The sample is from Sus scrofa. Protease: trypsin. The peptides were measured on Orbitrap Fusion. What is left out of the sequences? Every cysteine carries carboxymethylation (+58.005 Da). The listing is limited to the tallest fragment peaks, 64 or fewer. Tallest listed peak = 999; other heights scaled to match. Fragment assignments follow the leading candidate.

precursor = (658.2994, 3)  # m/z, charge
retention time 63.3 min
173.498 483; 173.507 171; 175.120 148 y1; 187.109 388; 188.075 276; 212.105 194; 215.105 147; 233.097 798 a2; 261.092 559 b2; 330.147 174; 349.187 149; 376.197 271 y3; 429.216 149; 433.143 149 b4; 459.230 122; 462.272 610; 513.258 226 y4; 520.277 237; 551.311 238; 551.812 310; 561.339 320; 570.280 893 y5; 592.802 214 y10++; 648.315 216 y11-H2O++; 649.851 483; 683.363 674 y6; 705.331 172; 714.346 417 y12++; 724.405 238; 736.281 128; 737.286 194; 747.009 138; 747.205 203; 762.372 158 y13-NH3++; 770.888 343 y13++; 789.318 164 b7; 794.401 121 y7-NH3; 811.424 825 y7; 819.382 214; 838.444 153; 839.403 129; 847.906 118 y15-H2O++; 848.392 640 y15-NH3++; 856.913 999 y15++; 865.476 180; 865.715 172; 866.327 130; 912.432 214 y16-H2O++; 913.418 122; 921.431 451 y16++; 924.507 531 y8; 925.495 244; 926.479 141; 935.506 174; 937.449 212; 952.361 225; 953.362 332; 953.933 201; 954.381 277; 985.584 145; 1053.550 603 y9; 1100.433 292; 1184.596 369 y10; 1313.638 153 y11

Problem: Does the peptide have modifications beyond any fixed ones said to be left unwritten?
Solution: The answer is no.

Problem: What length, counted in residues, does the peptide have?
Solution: 17 residues in total.

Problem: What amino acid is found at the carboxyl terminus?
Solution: Arginine [R].

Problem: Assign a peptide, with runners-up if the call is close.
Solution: MEGDLNEMEIQLGHSNR
Assignment confidence: 99%